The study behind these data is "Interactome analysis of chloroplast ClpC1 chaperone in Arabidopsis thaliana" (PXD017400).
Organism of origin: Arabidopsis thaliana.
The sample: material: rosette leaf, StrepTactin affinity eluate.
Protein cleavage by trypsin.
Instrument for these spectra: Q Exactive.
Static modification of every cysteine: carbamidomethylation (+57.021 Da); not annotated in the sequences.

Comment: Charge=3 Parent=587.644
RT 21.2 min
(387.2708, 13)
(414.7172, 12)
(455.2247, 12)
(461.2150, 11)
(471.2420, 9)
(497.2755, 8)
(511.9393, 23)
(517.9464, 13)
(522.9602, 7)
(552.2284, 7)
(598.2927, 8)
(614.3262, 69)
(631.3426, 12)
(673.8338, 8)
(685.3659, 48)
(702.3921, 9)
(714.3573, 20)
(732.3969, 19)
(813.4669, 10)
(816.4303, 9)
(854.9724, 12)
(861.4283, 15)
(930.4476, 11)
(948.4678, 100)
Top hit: RISAADAKSETEDIVR (highly likely)
Chemical formula: C72H125N23O28
Cleavages seen: 7 of 15
Neutral mass: 1759.910 Da
Order not fixed by the main ion series: R1-D6, E12-D13, I14-R16
Ion assignments: 387.2708 -> y3 | 614.3262 -> b6 | 631.3426 -> y5 | 685.3659 -> b7 | 732.3969 -> y6 | 813.4669 -> b8 | 861.4283 -> y7 | 930.4476 -> y8-H2O | 948.4678 -> y8